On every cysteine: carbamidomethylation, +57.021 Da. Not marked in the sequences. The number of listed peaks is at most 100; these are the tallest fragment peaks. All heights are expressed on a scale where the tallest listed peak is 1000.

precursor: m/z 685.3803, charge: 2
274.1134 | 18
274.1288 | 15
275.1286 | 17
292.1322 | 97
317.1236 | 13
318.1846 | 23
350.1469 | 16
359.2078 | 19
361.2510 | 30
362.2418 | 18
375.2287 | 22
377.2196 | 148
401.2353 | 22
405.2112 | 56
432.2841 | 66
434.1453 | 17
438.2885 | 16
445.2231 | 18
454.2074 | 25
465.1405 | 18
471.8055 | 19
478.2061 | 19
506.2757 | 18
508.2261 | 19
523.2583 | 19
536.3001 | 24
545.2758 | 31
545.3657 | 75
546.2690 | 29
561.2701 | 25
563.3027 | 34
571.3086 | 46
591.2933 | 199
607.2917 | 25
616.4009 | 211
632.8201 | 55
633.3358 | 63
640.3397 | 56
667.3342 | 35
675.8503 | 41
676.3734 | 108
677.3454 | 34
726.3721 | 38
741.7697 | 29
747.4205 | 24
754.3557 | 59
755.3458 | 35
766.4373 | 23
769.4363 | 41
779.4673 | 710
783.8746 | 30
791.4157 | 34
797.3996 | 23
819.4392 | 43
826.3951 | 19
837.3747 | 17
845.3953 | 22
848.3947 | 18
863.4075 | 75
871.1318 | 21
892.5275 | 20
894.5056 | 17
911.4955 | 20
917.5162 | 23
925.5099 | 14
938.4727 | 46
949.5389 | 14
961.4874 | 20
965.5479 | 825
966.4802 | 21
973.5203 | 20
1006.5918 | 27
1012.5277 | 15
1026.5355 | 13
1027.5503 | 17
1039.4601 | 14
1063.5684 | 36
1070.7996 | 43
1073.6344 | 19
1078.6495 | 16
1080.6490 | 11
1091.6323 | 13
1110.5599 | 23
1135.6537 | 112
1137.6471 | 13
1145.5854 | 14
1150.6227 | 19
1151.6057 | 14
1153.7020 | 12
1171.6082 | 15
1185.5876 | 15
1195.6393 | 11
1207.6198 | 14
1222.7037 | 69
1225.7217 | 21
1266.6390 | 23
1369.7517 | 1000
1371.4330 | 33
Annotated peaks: 274.1134 = b3-H2O | 292.1322 = b3 | 361.2510 = y2 | 377.2196 = a4 | 405.2112 = b4 | 432.2841 = y3 | 545.3657 = y4 | 563.3027 = a5 | 591.2933 = b5 | 616.4009 = y5 | 676.3734 = parent-H2O^2 | 754.3557 = b6 | 779.4673 = y6 | 938.4727 = b8 | 965.5479 = y7 | 1078.6495 = y8 | 1135.6537 = y9 | 1222.7037 = y10 | 1369.7517 = parent
Sequence: FSGLWYAIAK[hydroxyisobutyryl]K (moderate, 80%) / FSGLWYAIAKK[hydroxyisobutyryl] (very weak, 10%)
Localization is not certain.

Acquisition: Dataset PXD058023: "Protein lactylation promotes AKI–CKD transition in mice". Sample: Mus musculus. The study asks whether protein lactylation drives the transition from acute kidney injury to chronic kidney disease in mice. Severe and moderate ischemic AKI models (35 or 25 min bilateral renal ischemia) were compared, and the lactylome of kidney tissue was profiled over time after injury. Proteolysis: trypsin. These spectra were measured on timsTOF Pro. The peak lists were processed by MaxQuant, which moves fragments of known charge to their 1+ m/z.